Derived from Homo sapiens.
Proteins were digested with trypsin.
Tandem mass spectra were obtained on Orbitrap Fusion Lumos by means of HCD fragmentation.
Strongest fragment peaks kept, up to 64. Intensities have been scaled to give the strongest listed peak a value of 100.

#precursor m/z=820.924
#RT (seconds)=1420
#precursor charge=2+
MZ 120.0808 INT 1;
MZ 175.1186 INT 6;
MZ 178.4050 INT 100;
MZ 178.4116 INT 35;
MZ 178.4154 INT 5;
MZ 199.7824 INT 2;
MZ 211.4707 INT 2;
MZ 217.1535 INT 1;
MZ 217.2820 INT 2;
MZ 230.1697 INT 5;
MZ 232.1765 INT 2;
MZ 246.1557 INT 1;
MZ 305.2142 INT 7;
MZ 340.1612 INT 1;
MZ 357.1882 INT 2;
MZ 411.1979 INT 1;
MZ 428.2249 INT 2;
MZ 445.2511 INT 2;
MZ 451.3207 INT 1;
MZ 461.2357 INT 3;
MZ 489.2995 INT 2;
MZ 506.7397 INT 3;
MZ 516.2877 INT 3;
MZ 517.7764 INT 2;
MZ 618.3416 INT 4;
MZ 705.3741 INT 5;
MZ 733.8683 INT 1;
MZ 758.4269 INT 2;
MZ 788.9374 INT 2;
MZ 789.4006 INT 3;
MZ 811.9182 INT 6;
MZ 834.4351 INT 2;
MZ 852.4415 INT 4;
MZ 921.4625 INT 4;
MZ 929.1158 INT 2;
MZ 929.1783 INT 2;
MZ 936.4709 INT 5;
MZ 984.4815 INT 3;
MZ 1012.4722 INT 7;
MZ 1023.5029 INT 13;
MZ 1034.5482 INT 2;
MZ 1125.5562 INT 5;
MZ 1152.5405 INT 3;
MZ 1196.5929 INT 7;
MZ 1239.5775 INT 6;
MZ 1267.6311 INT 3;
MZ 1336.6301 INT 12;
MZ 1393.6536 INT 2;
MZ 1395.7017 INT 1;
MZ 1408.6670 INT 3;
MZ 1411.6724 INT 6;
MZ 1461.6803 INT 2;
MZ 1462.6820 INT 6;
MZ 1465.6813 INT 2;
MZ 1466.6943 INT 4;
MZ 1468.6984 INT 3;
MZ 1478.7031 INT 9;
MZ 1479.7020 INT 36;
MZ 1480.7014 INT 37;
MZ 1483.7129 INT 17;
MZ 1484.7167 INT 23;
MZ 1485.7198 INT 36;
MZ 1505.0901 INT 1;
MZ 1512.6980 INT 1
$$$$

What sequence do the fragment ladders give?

The precursor has m/z 820.924 and charge 2+, which gives a neutral mass of 1639.833 Da.

Stepping through the y ions from the C-terminus, beginning from water plus a proton (19.018):
y1 175.1186: +156.1008 = R
y2 246.1557: +71.0371 = A
y4 445.2511: +199.0954 = perhaps A + Q (order unknown)
y5 516.2877: +71.0366 = A
y7 789.4006: +273.1129 = perhaps C(+57.02) + L/I, or S + W (order unknown)
y8 936.4709: +147.0703 = F
y9 1023.5029: +87.0320 = S
y10 1152.5405: +129.0376 = E
y11 1239.5775: +87.0370 = S
End of the y ladder to MH+: 401.26 = P with the terminal +304.21

We read the b series from the N-terminus, starting from a proton (1.007):
b2 489.2995: +488.2922 = perhaps P + S, after taking off the terminal +304.21 (order unknown)
b3 618.3416: +129.0421 = E
b4 705.3741: +87.0325 = S
b5 852.4415: +147.0674 = F
b6 1012.4722: +160.0307 = C(+57.02)
b7 1125.5562: +113.0840 = L/I
b8 1196.5929: +71.0367 = A
b9 1267.6311: +71.0382 = A
Taking water and the last b ion from MH+ leaves 355.20 = a gap, left open

Between the cleavages of b 1267.6311 and y 246.1557, by the precursor mass: 128.06 = Q

Matched to (+304.21)-PSESFC(+57.02)LAAQAR, 1639.831 Da calc. Telling L from I takes more than these masses.

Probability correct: 0.99
Peak labels:
120.0808  immonium F
175.1186  y1
246.1557  y2
305.2142  whole tag
357.1882  y3-NH3
428.2249  y4-NH3
445.2511  y4
489.2995  b2
516.2877  y5
618.3416  b3
705.3741  b4
789.4006  y7
811.9182  prec-H2O++
834.4351  b5-H2O
852.4415  b5
936.4709  y8
984.4815  a6
1012.4722  b6
1023.5029  y9
1125.5562  b7
1152.5405  y10
1196.5929  b8
1239.5775  y11
1267.6311  b9